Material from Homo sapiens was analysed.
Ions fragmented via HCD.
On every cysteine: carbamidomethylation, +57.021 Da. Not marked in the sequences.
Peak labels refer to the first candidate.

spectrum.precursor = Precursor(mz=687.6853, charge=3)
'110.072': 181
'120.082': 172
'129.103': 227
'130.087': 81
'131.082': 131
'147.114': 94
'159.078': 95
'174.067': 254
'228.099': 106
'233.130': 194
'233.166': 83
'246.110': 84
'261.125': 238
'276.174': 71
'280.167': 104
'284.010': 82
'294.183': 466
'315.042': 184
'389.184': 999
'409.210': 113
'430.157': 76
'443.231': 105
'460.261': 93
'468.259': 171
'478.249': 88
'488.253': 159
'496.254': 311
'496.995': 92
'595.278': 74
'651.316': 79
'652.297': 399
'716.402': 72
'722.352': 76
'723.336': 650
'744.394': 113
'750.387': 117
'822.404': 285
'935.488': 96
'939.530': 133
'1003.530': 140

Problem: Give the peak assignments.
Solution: y1 +K (147.114), y2 +F (294.183), y3 +D (409.210), y5 +GE (595.278), y6 +G (652.297), y7 +A (723.336), y8 +V (822.404), y9 +L (935.488), b2 +SA (159.078), b3 +S (246.110), b5 +LH (496.254), b7 +PE (722.352), y1-H2O (129.103), y1-NH3 (130.087), y2-H2O (276.174), b3-H2O (228.099), b5-H2O (478.249), a2 (131.082), a5 (468.259), int PEKEFL (744.394), H immonium (110.072), F immonium (120.082)

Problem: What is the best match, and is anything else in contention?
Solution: SASLHPEKEFLVAGGEDFK (very strong, 99%)

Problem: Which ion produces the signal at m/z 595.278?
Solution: The ion observed at m/z 595.278 is y5. It represents the last 5 residues (GEDFK), charge 1+.